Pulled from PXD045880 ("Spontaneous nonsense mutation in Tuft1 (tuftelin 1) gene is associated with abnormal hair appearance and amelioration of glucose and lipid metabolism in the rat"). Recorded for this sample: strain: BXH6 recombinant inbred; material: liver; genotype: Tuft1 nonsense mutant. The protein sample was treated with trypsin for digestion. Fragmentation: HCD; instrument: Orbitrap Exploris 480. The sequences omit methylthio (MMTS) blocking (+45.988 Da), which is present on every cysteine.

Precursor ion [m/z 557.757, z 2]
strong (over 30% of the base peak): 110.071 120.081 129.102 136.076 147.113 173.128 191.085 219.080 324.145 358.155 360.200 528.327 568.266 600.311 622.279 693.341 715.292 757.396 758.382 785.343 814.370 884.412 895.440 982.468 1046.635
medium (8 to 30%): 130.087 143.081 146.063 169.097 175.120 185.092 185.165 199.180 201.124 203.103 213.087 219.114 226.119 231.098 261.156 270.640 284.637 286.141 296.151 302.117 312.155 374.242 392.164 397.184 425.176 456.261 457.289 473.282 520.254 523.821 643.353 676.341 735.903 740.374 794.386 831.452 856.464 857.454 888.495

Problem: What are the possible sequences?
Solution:
  ETVYCIGQR - near certain

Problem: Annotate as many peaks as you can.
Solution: 785.343 = y6, 136.076 = immonium Y, 622.279 = y5, 884.412 = y7, 360.200 = y3, 213.087 = b2-H2O, 473.282 = y4, 175.120 = y1, 312.155 = b3-H2O, 203.103 = a2, 231.098 = b2, 456.261 = y4-NH3

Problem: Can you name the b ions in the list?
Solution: b2.